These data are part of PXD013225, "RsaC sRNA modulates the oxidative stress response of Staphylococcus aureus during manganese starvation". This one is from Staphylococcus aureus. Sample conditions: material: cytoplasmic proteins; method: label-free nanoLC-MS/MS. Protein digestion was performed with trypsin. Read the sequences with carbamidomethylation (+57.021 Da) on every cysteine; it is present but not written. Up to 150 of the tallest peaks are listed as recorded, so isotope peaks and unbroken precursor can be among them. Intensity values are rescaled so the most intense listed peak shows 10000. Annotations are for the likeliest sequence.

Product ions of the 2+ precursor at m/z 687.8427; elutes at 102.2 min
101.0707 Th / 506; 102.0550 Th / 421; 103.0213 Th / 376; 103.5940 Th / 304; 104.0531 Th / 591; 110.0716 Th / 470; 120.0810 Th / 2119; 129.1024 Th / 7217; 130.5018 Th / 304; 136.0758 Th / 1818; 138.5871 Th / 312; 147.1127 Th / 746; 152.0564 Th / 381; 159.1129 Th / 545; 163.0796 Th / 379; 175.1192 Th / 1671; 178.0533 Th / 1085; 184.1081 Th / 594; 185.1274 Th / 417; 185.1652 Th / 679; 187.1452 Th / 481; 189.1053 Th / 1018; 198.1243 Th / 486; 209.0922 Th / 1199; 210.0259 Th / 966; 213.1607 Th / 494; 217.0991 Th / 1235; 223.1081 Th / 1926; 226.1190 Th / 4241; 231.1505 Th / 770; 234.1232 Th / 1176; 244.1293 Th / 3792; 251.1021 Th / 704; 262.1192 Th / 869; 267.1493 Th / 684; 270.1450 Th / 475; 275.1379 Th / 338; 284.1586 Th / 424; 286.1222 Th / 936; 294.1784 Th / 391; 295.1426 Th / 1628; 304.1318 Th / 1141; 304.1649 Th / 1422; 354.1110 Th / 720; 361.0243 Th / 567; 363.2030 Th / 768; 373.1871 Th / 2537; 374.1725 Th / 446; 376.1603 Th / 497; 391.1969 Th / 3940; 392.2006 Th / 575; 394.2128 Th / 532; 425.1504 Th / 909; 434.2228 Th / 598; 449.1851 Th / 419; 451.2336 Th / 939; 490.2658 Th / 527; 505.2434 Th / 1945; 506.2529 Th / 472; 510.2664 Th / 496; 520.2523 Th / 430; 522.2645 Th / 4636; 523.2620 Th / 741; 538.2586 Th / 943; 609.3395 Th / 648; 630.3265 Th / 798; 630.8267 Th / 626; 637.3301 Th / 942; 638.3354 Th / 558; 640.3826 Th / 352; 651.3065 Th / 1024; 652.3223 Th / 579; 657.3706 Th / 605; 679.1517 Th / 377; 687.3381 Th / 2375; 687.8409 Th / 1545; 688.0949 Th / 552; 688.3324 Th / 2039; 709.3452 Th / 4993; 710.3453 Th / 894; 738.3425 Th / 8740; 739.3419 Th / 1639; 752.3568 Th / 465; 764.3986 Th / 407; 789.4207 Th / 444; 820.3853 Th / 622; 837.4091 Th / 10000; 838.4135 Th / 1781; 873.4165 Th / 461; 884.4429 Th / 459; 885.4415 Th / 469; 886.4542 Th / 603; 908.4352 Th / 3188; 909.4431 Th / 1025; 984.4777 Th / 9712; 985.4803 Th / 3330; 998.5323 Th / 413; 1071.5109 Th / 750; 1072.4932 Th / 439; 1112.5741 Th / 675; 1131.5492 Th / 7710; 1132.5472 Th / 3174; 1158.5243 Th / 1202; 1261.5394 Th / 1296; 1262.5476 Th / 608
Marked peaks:
imm. E	102.0550
imm. F	120.0810
imm. Y	136.0758
y1	175.1192
internal SY-28	223.1081
b2-18	226.1190
b2	244.1293
internal SY	251.1021
internal FF-28	267.1493
internal FF	295.1426
a3	363.2030
b3-18	373.1871
b3-17	374.1725
b3	391.1969
b3 isotope	392.2006
internal FFV	394.2128
y4-17	505.2434
b4-18	520.2523
y4	522.2645
b4	538.2586
a5	609.3395
y10^2	630.3265
y10^2 isotope	630.8267
b5	637.3301
b5 isotope	638.3354
y5	651.3065
precursor^2	687.8409
y6	738.3425
y6 isotope	739.3419
y7-17	820.3853
y7	837.4091
y7 isotope	838.4135
y8	984.4777
y8 isotope	985.4803
y9	1131.5492
y9 isotope	1132.5472
Interpretation: DKFFVSEPSYR, strong, 90%
Modified residues: none
Elemental formula: C64H91N15O19
Calculated mass: 1373.6616 Da
Matched intensity: 59%
Observed mass: 1373.671 Da